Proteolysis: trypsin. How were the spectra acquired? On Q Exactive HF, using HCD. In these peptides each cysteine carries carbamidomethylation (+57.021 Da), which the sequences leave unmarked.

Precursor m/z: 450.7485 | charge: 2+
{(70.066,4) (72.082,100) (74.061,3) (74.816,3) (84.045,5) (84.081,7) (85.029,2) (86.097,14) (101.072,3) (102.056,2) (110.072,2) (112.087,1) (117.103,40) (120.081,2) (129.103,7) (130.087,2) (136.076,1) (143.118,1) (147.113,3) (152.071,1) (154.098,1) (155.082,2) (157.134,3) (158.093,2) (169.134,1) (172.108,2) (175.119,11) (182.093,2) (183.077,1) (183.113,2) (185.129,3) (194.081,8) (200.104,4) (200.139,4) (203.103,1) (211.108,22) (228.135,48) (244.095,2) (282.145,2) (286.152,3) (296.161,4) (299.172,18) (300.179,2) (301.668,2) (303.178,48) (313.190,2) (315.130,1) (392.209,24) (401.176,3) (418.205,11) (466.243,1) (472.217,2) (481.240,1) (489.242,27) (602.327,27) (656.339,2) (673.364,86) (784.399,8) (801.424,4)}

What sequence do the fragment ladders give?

The uncharged mass of the precursor at m/z 450.7485 (2+) is 899.482 Da.

y series, read from the C-terminus, beginning at water plus a proton (19.018):
y1 175.119: +156.101 = R
y ion 303.178: +128.059 = possibly Q, or A + G
y ion 418.205: +115.027 = D
y ion 489.242: +71.037 = A
y ion 602.327: +113.085 = L/I
y ion 673.364: +71.037 = A
y ion 801.424: +128.060 = Q
Spacing between the final y ion and MH+: 99.07 = V

From a start of one proton (1.007), the b ions read from the N-terminal end:
b2 228.135: +227.128 = possibly A + R, or L/I + N, or Q + V
b3 299.172: +71.037 = A

Reading, N- to C-terminus: VQALAD[128.059 Da]R (unresolved stretches are given as masses). L = Leu or Ile.

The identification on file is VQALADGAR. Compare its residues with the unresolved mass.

Gap 128.059 -> GA (128.059)
Its calculated mass is 899.482 Da, and the precursor gives 899.482.

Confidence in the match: 99%
Matched peaks: 175.119 [y1] | 303.178 [y3] | 418.205 [y4] | 489.242 [y5] | 602.327 [y6] | 301.668 [y6++] | 673.364 [y7] | 801.424 [y8] | 228.135 [b2] | 299.172 [b3] | 158.093 [y1-NH3] | 286.152 [y3-NH3] | 401.176 [y4-NH3] | 472.217 [y5-NH3] | 656.339 [y7-NH3] | 784.399 [y8-NH3] | 392.209 [y8-H2O++] | 211.108 [b2-NH3] | 282.145 [b3-NH3] | 200.139 [a2] | 157.134 [int AL-CO] | 172.108 [int QA-CO] | 185.129 [int AL] | 200.104 [int QA] | 244.095 [int ADG] | 313.190 [int QAL] | 315.130 [int ADGA] | 72.082 [imm V] | 84.045 [imm Q-NH3] | 86.097 [imm L/I] | 101.072 [imm Q] | 112.087 [imm R-NH3]